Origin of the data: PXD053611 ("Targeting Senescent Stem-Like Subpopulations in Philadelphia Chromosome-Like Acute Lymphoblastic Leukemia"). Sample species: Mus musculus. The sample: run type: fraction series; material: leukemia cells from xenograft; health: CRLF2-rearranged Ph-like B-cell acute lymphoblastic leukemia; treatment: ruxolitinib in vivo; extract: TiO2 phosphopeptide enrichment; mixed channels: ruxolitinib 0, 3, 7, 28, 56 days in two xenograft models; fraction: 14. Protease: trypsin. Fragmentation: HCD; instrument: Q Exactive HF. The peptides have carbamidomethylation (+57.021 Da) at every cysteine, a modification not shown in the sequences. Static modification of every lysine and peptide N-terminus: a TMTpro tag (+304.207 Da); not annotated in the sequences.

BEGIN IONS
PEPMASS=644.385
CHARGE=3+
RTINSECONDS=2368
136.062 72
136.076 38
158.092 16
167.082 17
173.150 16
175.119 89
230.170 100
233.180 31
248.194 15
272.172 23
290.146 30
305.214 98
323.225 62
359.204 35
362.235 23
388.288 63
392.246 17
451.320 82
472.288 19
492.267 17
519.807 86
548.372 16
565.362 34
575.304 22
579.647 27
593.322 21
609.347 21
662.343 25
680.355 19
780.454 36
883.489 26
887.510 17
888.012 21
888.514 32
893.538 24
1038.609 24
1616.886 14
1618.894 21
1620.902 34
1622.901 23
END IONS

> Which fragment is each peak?
451.320 (y1 +K), 565.362 (y2 +N), 780.454 (y4 +SQ), 893.538 (y5 +I), 362.235 (b1 +G), 1038.609 (b4 +KED), 519.807 (b4 2+), 305.214 (whole tag)

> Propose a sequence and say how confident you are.
  GKEDISQNK, 0.99

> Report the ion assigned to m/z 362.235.
Peak m/z 362.235 -> b1: the first residue (G), charge 1+.

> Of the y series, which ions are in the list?
y1, y2, y4 and y5.

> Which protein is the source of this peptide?
Oxysterol-binding protein-related protein 8 (Osbpl8, B9EJ86), residues 77 to 85.